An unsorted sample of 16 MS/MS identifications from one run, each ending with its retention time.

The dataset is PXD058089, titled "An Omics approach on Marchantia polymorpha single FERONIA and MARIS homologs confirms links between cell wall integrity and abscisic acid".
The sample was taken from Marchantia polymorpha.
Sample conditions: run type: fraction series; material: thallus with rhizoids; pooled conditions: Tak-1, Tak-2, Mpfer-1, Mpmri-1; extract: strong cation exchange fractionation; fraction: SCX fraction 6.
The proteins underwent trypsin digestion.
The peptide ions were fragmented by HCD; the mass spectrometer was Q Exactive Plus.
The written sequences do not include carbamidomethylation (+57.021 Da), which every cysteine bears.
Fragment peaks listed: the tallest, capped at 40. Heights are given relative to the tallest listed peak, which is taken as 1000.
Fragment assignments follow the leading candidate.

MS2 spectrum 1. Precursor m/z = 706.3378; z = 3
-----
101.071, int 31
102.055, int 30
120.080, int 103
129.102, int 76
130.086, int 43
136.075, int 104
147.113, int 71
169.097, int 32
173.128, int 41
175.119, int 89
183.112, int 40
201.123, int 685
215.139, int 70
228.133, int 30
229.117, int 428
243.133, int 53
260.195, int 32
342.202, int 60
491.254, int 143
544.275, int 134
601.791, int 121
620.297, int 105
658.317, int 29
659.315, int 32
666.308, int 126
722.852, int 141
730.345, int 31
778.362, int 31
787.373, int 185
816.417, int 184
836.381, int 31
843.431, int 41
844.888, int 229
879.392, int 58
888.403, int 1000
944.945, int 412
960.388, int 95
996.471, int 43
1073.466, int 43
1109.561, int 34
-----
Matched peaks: 888.403 (y16++), 201.123 (a2), 229.117 (b2), 944.945 (y17++), 844.888 (y15++), 787.373 (y14++), 816.417 (y8), 491.254 (y5), 722.852 (y13++), 544.275 (y10++), 666.308 (y12++), 601.791 (y11++), 620.297 (y6), 175.119 (y1), 215.139 (internal-EL-CO), 342.202 (b3), 879.392 (y16-H2O++), 243.133 (internal-EL), 836.381 (y15-NH3++), 778.362 (y14-H2O++), 102.055 (immonium E)
Peptide matches:
- DLISDELEDRDPVEGATSR (0.99)
Recorded at 79.1 min

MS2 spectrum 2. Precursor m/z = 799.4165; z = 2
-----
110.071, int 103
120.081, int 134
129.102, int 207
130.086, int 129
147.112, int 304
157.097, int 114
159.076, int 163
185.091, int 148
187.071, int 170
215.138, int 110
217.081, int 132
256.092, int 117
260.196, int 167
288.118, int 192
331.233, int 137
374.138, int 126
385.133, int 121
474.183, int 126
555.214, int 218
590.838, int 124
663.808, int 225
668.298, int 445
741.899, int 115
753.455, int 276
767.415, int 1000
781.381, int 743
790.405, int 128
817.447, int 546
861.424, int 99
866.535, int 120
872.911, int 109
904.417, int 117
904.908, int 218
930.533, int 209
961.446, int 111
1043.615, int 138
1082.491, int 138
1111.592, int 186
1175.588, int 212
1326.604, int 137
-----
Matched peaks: 767.415 (precursor-CH4SO++), 781.381 (b8), 817.447 (y7), 668.298 (b7), 147.112 (y1), 555.214 (b6), 930.533 (y8), 129.102 (y1-H2O), 260.196 (y2), 159.076 (internal-AS), 1043.615 (y9), 331.233 (y3), 130.086 (y1-NH3), 790.405 (precursor-H2O++), 374.138 (internal-PM[Oxidation]E), 590.838 (y10++), 866.535 (y8-CH4SO), 741.899 (y14++), 110.071 (immonium H)
Peptide matches:
- DSGASHLIPM[Oxidation]ELALK (0.98)
Recorded at 77.4 min

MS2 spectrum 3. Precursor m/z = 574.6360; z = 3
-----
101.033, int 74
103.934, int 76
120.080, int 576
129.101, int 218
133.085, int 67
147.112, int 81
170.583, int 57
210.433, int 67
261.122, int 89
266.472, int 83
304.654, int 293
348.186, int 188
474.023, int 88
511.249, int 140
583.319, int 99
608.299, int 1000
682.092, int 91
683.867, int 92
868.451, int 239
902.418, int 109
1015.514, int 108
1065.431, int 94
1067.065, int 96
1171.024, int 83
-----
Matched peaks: 608.299 (y5), 120.080 (immonium F), 304.654 (y5++), 868.451 (b8), 129.101 (y1-H2O), 348.186 (y3), 511.249 (y4), 1015.514 (b9), 583.319 (b5), 261.122 (internal-PY), 147.112 (y1)
Peptide matches:
- LPVLCIGDFVPYSNK (0.99)
Recorded at 92.9 min

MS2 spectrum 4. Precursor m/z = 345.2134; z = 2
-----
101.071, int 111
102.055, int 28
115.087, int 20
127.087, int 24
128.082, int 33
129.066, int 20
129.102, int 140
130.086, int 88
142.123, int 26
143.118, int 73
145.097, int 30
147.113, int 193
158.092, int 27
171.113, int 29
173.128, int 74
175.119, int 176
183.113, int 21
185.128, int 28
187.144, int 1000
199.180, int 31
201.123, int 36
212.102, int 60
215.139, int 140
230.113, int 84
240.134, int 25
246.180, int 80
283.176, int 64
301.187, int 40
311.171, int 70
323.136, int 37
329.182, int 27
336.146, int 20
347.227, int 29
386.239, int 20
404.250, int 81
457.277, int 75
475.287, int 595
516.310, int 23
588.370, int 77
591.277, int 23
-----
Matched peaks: 187.144 (a2), 475.287 (y5), 147.113 (y1), 215.139 (b2), 129.102 (y1-H2O), 101.071 (internal-AG-CO), 130.086 (y1-NH3), 230.113 (internal-AGT), 404.250 (y4), 246.180 (y2), 588.370 (y6), 457.277 (y5-H2O), 173.128 (internal-TV-CO), 212.102 (internal-AGT-H2O), 201.123 (internal-TV), 347.227 (y3), 185.128 (internal-LA), 329.182 (internal-AGTV), 183.113 (internal-TV-H2O), 129.066 (internal-AG), 386.239 (y4-H2O)
Peptide matches:
- TLAGTVK (0.99)
Recorded at 14.7 min

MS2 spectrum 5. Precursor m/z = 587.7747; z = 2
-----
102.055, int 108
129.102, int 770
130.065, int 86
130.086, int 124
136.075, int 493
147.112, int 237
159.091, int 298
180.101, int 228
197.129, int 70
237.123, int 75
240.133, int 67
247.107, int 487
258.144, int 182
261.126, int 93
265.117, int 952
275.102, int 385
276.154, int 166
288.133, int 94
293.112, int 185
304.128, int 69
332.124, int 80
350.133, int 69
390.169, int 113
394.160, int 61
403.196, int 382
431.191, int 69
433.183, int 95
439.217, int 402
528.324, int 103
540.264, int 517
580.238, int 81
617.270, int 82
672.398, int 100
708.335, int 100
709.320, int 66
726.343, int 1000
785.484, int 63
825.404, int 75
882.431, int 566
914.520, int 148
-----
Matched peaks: 726.343 (y5), 265.117 (a2), 129.102 (y1-H2O), 882.431 (y7), 540.264 (y4), 136.075 (immonium Y), 439.217 (y3), 275.102 (b2-H2O), 159.091 (immonium W), 147.112 (y1), 293.112 (b2), 258.144 (y2-H2O), 276.154 (y2), 130.086 (y1-NH3), 102.055 (a1), 708.335 (y5-H2O), 288.133 (internal-WT), 617.270 (b5-H2O), 580.238 (internal-WTYE), 332.124 (b3-H2O), 825.404 (y6), 350.133 (b3), 431.191 (b4-H2O), 709.320 (y5-NH3), 394.160 (internal-TYE)
Peptide matches:
- EYGVWTYEK (0.99)
Recorded at 62.6 min

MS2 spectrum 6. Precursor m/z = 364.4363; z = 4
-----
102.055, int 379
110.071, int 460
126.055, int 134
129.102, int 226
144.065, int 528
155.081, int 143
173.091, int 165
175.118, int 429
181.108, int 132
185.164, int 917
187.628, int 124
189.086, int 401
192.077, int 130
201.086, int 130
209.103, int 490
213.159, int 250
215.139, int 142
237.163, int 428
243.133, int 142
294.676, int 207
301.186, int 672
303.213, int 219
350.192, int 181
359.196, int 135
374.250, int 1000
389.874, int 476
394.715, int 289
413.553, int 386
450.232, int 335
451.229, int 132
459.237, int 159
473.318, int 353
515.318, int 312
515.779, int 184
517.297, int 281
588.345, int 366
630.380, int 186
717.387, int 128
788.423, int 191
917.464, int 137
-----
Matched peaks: 374.250 (y3), 209.103 (internal-AH), 389.874 (y10+++), 110.071 (immonium H), 175.118 (y1), 237.163 (y4++), 189.086 (a2), 413.553 (y11+++), 102.055 (immonium E), 588.345 (y5), 473.318 (y4), 450.232 (y8-H2O++), 394.715 (y7++), 303.213 (y2), 294.676 (y5++), 788.423 (y7), 515.779 (y9++), 350.192 (y6-H2O++), 173.091 (internal-TA), 459.237 (y8++), 155.081 (internal-TA-H2O), 215.139 (internal-IE-CO), 243.133 (internal-IE), 917.464 (y8), 359.196 (y6++), 181.108 (internal-AH-CO), 451.229 (internal-AHIE), 201.086 (internal-EA), 717.387 (y6), 187.628 (y3++)
Peptide matches:
- DTAHIEAEDVAKR (0.99)
Recorded at 31.1 min

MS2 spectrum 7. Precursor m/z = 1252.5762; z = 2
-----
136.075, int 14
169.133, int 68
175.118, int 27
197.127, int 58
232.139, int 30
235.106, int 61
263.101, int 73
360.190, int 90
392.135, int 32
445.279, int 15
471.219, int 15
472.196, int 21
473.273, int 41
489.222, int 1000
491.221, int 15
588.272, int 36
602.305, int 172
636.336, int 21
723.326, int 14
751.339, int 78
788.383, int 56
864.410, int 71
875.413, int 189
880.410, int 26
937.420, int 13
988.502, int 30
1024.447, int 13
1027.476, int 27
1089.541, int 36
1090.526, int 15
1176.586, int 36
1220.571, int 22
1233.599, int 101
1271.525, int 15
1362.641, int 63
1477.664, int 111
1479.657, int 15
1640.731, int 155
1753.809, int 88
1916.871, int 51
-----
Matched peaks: 489.222 (y4), 875.413 (y7), 602.305 (y5), 1640.731 (y14), 1477.664 (y13), 1233.599 (y11), 360.190 (internal-PVY), 1753.809 (y15), 263.101 (b2), 864.410 (b7), 169.133 (internal-PV-CO), 1362.641 (y12), 235.106 (a2), 197.127 (internal-PV), 788.383 (y6), 1916.871 (y16), 473.273 (internal-PVYL), 1176.586 (y10), 588.272 (b5), 1089.541 (y9), 232.139 (y2), 988.502 (y8), 1027.476 (b8), 175.118 (y1), 636.336 (internal-PVYLY), 472.196 (y4-NH3), 1271.525 (b10), 136.075 (immonium Y)
Peptide matches:
- DFEPVYLYDEGSTISWIPCGR (0.99)
Recorded at 96.2 min

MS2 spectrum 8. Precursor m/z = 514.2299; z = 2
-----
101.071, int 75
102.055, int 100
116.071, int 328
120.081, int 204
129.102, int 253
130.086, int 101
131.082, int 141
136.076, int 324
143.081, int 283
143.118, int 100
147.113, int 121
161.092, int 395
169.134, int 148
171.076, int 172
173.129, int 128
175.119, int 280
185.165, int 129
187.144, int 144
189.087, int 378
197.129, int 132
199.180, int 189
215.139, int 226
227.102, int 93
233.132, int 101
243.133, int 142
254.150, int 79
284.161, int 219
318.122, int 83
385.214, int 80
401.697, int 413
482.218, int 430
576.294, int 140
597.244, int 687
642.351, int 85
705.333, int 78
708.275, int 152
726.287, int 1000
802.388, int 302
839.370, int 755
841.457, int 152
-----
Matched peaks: 726.287 (y5), 839.370 (y6), 597.244 (y4), 482.218 (y3), 161.092 (a2), 189.087 (b2), 175.119 (y1), 215.139 (internal-TL), 284.161 (b3-H2O), 120.081 (immonium F), 171.076 (b2-H2O), 708.275 (y5-H2O), 187.144 (internal-TL-CO), 243.133 (internal-LE), 197.129 (internal-TL-H2O), 102.055 (immonium E), 318.122 (y2-NH3)
Peptide matches:
- STLEDFCR (0.99)
Recorded at 48.1 min

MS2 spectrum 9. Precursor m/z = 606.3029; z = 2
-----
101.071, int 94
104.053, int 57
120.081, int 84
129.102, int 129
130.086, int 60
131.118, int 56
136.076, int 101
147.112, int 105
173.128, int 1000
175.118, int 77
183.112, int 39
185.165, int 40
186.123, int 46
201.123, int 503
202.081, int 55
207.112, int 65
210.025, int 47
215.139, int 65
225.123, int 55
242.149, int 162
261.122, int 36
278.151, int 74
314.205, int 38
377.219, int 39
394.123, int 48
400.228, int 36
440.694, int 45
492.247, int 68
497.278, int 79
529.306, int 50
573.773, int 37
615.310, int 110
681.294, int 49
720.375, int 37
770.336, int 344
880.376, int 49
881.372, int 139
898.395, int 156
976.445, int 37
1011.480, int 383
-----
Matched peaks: 173.128 (a2), 201.123 (b2), 1011.480 (y8), 770.336 (y6), 242.149 (internal-LQ), 898.395 (y7), 881.372 (y7-NH3), 129.102 (y1-H2O), 147.112 (y1), 136.076 (immonium Y), 101.071 (immonium Q), 278.151 (y2), 492.247 (y4), 130.086 (y1-NH3), 104.053 (immonium M), 880.376 (y7-H2O), 394.123 (internal-YDD), 440.694 (y7-H2O++), 183.112 (b2-H2O), 377.219 (y3), 314.205 (b3)
Peptide matches:
- TVLQYDDVMK (0.99)
Recorded at 65.9 min

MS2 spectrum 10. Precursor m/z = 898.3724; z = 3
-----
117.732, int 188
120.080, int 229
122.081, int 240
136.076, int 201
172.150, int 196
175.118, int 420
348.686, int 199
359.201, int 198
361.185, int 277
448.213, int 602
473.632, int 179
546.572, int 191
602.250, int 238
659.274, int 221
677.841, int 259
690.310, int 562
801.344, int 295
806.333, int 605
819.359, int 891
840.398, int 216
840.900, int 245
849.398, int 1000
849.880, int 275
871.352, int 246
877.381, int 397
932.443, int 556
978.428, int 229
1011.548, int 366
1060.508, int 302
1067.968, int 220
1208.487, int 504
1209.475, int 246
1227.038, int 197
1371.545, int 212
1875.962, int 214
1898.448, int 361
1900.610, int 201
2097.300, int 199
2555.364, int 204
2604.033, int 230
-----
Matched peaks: 819.359 (y7), 806.333 (b7), 448.213 (y4), 690.310 (y6), 932.443 (y8), 1208.487 (b11), 175.118 (y1), 877.381 (b8), 1060.508 (y9), 801.344 (y7-H2O), 361.185 (y3), 602.250 (b5), 120.080 (immonium F), 978.428 (b9), 659.274 (b6), 1371.545 (b12), 136.076 (immonium Y)
Peptide matches:
- RSNEDGFATDDYDM[Oxidation]QLENQSGER (0.99)
Recorded at 59.5 min

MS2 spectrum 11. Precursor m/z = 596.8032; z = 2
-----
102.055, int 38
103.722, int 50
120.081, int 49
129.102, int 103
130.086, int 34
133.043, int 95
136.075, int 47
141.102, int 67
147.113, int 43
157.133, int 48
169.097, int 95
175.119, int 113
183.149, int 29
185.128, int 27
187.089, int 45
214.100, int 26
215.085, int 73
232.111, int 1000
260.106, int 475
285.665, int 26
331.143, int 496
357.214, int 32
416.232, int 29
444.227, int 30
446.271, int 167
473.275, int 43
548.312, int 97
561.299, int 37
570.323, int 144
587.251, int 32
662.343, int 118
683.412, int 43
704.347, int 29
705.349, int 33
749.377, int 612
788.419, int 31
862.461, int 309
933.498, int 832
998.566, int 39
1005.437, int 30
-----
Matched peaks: 232.111 (a2), 933.498 (y9), 749.377 (y7), 331.143 (b3), 260.106 (b2), 862.461 (y8), 446.271 (y4), 662.343 (y6), 175.119 (y1), 133.043 (a1), 157.133 (internal-AI-CO), 561.299 (y5), 444.227 (b4), 416.232 (a4), 185.128 (internal-AI)
Peptide matches:
- CVAISTDASLR (0.99)
Recorded at 50.7 min

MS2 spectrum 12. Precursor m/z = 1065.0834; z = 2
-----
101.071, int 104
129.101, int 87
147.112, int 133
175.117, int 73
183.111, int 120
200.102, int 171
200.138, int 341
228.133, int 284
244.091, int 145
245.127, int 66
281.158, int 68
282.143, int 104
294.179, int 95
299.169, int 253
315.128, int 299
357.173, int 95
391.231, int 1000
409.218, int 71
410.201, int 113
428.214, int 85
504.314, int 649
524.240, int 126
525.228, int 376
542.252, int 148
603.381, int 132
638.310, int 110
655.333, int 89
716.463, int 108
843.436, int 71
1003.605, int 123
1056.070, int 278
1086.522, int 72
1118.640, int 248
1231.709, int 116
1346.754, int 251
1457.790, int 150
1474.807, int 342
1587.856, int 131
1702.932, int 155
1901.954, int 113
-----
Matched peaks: 391.231 (y3), 504.314 (y4), 525.228 (b5-NH3), 1474.807 (y13), 200.138 (a2), 315.128 (internal-AQD), 228.133 (b2), 1056.070 (precursor-H2O++), 299.169 (b3), 1346.754 (y12), 1118.640 (y10), 200.102 (internal-AQ), 1702.932 (y15), 1457.790 (y13-NH3), 542.252 (b5), 244.091 (internal-QD), 147.112 (y1), 603.381 (y5), 524.240 (b5-H2O), 1003.605 (y9), 1231.709 (y11), 410.201 (b4-NH3), 638.310 (b6-NH3), 716.463 (y6), 101.071 (a1), 282.143 (b3-NH3), 357.173 (internal-QDI), 294.179 (y2), 655.333 (b6), 129.101 (y1-H2O), 428.214 (internal-AQDI), 409.218 (b4-H2O), 843.436 (y15-NH3++), 281.158 (b3-H2O), 245.127 (internal-PF)
Peptide matches:
- QVAQDIQDLDSSLLVLPFK (0.99)
Recorded at 97.1 min

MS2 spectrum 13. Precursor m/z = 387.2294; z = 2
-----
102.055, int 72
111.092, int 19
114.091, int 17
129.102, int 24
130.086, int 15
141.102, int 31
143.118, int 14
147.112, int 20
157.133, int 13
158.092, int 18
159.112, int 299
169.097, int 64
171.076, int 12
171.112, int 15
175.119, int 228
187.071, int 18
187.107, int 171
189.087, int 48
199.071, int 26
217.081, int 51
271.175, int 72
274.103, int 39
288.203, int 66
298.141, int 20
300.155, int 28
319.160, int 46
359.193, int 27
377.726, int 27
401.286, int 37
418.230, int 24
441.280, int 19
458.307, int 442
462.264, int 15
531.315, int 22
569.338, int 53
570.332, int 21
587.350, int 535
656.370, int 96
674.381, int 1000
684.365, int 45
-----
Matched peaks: 674.381 (y6), 587.350 (y5), 458.307 (y4), 159.112 (a2), 175.119 (y1), 187.107 (b2), 656.370 (y6-H2O), 102.055 (immonium E), 271.175 (y2-NH3), 288.203 (y2), 169.097 (b2-H2O), 569.338 (y5-H2O), 217.081 (internal-SE), 189.087 (internal-SE-CO), 274.103 (internal-SEG), 401.286 (y3), 300.155 (internal-EGI), 199.071 (internal-SE-H2O), 298.141 (b3-H2O), 441.280 (y4-NH3), 158.092 (y1-NH3), 187.071 (internal-EG), 171.112 (internal-GI), 143.118 (internal-GI-CO)
Peptide matches:
- VSEGIIR (0.99)
Recorded at 31.3 min

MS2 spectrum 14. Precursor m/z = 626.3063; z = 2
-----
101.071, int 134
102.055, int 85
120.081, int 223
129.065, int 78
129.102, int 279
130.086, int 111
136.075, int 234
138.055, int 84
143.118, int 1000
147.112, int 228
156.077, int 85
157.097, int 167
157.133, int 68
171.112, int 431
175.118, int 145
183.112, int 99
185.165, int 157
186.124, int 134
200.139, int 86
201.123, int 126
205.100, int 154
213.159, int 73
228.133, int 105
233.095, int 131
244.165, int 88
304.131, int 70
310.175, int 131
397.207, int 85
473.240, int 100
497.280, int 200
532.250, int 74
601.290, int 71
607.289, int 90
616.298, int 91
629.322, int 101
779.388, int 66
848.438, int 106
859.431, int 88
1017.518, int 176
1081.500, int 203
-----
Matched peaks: 143.118 (a2), 171.112 (b2), 129.102 (y1-H2O), 136.075 (immonium Y), 147.112 (y1), 120.081 (immonium F), 1081.500 (y9), 157.097 (internal-VG), 310.175 (y2), 130.086 (y1-NH3), 228.133 (b3), 629.322 (y5), 473.240 (y3), 859.431 (y7-CH4SO), 200.139 (a3), 532.250 (y9-H2O++), 304.131 (internal-M[Oxidation]GV)
Peptide matches:
- AVGTFM[Oxidation]GVYYK (0.99)
Recorded at 61.7 min

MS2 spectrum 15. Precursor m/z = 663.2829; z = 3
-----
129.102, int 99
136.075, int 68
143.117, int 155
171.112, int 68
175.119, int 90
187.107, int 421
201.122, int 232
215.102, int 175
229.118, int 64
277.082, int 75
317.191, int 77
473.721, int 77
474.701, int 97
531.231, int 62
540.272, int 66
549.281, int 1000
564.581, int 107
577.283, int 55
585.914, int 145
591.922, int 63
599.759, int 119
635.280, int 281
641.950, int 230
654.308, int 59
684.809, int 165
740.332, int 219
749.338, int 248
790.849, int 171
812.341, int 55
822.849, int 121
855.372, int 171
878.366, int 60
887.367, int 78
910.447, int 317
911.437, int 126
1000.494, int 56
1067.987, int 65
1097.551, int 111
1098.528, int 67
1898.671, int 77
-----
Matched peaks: 187.107 (a2), 635.280 (y11++), 749.338 (y13++), 641.950 (precursor-CH4SO+++), 740.332 (y13-H2O++), 215.102 (b2), 855.372 (y15-CH4SO++), 790.849 (y14-CH4SO++), 684.809 (y12++), 822.849 (y14++), 599.759 (y10++), 175.119 (y1), 887.367 (y15++), 473.721 (y8++), 317.191 (y3), 531.231 (y9++), 878.366 (y15-H2O++)
Peptide matches:
- DVEM[Oxidation]EVAHDENDRDAAR (0.99)
Recorded at 37.3 min

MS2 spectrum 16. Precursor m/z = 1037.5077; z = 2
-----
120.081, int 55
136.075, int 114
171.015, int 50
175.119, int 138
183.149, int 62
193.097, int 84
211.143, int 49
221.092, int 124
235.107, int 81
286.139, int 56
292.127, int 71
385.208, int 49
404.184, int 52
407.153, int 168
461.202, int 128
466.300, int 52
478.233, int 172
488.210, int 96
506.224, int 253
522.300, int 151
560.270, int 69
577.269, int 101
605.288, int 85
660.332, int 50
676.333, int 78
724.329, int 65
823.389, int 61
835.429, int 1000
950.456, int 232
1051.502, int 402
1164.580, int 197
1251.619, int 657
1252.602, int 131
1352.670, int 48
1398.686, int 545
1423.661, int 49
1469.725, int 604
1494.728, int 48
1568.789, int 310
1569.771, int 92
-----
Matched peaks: 835.429 (y7), 1251.619 (y11), 1469.725 (y13), 1398.686 (y12), 1051.502 (y9), 1568.789 (y14), 506.224 (b5), 950.456 (y8), 1164.580 (y10), 407.153 (b4), 522.300 (y4), 175.119 (y1), 221.092 (b2), 136.075 (immonium Y), 488.210 (b5-H2O), 605.288 (b6), 193.097 (a2), 235.107 (internal-YA), 676.333 (b7), 292.127 (b3), 823.389 (b8), 286.139 (internal-ADV), 120.081 (immonium F), 385.208 (internal-ADVV)
Peptide matches:
- GYADVVAFSLTDPTDTVFR (0.99)
Recorded at 94.1 min